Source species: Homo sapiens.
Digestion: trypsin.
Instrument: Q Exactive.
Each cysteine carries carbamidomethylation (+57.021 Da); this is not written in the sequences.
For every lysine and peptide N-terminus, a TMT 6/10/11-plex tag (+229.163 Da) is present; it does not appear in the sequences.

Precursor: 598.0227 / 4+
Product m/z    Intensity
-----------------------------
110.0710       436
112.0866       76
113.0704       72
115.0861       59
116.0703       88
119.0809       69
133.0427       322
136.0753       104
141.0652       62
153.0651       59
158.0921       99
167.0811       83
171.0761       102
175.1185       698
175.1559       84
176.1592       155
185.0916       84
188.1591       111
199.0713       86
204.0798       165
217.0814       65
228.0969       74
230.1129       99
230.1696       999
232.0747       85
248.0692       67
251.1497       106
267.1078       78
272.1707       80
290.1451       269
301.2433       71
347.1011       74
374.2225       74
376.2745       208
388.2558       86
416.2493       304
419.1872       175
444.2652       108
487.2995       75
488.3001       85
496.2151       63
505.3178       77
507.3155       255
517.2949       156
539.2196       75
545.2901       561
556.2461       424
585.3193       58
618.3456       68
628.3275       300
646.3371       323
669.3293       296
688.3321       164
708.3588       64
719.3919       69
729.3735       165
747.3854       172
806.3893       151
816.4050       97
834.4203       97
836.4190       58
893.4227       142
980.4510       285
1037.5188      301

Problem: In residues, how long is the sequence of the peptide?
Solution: Number of residues: 18.

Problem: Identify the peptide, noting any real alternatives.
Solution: WETTSCADTQSSHLHEDR
Confidence in the match: 99%

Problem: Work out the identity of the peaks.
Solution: 175.12 [y_1]; 290.15 [y_2]; 419.19 [y_3]; 556.25 [y_4]; 669.33 [y_5]; 806.39 [y_6]; 893.42 [y_7]; 980.45 [y_8]; 416.25 [b_1]; 545.29 [b_2]; 646.34 [b_3]; 747.39 [b_4]; 834.42 [b_5]; 158.09 [y_1-NH3]; 539.22 [y_4-NH3]; 628.33 [b_3-H2O]; 729.37 [b_4-H2O]; 816.41 [b_5-H2O]; 388.26 [a_1]; 517.29 [a_2]; 618.35 [a_3]; 719.39 [a_4]; 199.07 [int DT-H2O]; 204.08 [int CA-CO]; 217.08 [int DT]; 230.11 [int TQ]; 232.07 [int CA]; 248.07 [int SC]; 251.15 [int HL]; 267.11 [int HE]; 347.10 [int CAD]; 110.07 [immonium H]; 112.09 [immonium R-NH3]; 133.04 [immonium C(cam)]; 230.17 [cleaved tag]